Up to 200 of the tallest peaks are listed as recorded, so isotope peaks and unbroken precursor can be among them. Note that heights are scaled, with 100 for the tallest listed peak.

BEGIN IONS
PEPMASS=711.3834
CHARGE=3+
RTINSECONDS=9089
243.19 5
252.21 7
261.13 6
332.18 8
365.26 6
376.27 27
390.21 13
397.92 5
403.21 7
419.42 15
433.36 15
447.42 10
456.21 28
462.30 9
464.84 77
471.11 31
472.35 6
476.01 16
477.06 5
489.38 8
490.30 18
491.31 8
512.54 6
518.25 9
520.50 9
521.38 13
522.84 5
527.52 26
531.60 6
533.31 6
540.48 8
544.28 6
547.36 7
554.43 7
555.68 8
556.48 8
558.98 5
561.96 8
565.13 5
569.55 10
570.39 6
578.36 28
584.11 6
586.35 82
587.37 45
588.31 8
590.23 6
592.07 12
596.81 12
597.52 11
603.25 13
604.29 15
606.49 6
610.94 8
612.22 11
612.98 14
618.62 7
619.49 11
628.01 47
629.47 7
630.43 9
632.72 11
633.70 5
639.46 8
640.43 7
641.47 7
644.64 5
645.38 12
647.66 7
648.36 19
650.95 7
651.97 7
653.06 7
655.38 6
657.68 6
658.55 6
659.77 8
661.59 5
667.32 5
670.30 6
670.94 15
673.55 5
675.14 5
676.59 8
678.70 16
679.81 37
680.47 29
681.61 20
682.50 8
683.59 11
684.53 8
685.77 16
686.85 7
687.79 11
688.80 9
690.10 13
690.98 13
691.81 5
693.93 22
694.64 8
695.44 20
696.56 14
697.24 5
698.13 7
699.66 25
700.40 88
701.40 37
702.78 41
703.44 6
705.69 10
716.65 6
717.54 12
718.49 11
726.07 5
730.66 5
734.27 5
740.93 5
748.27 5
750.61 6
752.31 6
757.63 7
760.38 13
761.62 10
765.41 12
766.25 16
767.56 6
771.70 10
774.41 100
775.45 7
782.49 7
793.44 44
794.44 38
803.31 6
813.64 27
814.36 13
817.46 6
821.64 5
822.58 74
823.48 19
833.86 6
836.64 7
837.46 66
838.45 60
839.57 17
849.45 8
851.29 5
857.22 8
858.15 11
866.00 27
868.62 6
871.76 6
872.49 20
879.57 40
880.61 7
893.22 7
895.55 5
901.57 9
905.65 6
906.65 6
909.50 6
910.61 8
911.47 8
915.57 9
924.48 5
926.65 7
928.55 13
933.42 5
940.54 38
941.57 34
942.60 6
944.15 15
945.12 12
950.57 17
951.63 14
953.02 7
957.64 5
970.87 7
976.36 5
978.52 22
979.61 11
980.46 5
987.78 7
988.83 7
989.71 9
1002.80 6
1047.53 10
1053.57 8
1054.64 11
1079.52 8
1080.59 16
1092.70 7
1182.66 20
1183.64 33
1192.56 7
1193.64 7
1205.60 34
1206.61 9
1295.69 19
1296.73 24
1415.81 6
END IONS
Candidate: (tmt)-SSEFIFLELHNPVSQR
ID confidence: very high
Modified residues: a TMT 6/10/11-plex tag on the N-terminus
Chemical formula: C94[13C]4H151N24[15N]O28
Stretches of unproven order: S1-E3, F4-I5, Q15-R16
Matched peaks: 390.21 is y3 | 489.38 is y4 | 586.35 is y5 | 700.40 is y6 | 837.46 is y7 | 419.42 is y7²⁺ | 950.57 is y8 | 476.01 is y8²⁺ | 1079.52 is y9 | 540.48 is y9²⁺ | 596.81 is y10²⁺ | 533.31 is b3 | 793.44 is b5 | 940.54 is b6 | 1053.57 is b7 | 1182.66 is b8 | 592.07 is b8²⁺ | 1295.69 is b9 | 648.36 is b9²⁺ | 774.41 is b11²⁺ | 822.58 is b12²⁺ | 915.57 is b14²⁺ | 813.64 is b12-H2O²⁺ | 376.27 is a2 | 705.69 is prec-H2O³⁺ | 701.40 is y6+i

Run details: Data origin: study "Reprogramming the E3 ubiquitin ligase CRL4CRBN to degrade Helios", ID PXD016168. The sample under study is from Homo sapiens. Conditions of this sample: run type: fraction series; strain: Jurkat; material: cells; health: T-cell acute lymphoblastic leukemia cell line; time: 4 hours; tmt channels: vehicle (DMSO) x3, ALV1 1 µM, ALV2 1 µM; fraction: 9. Proteins were proteolysed with trypsin. Note that the data were acquired on Orbitrap Fusion Lumos with CID fragmentation. Fragment m/z values are accurate only to about 0.5.